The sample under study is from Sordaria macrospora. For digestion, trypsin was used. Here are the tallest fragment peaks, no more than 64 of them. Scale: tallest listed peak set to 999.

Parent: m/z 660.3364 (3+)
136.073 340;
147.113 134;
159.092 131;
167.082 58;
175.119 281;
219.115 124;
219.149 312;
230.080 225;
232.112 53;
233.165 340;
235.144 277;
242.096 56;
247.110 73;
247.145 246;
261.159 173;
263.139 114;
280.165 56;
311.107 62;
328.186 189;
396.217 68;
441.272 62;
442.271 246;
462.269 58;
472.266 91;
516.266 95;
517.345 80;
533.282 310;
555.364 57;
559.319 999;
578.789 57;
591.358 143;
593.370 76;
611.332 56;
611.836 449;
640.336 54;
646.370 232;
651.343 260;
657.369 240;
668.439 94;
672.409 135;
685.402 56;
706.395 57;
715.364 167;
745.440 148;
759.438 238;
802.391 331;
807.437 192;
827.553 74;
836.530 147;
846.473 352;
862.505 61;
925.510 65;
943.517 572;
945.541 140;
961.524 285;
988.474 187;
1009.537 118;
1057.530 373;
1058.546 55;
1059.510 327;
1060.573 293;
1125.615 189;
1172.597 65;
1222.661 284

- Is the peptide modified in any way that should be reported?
  No, nothing to report.

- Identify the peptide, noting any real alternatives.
  FVVSSTSVNDPSSLPSSLR
P(correct): 90%

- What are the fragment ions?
  175.12,y1
219.15,a2
247.15,b2
280.17,y5²⁺
462.27,y4
472.27,y9²⁺
559.32,y5
672.41,y6
759.44,y7
807.44,b8
846.47,y8
925.51,y9-H2O
943.52,y9
1058.55,y10
1172.60,y11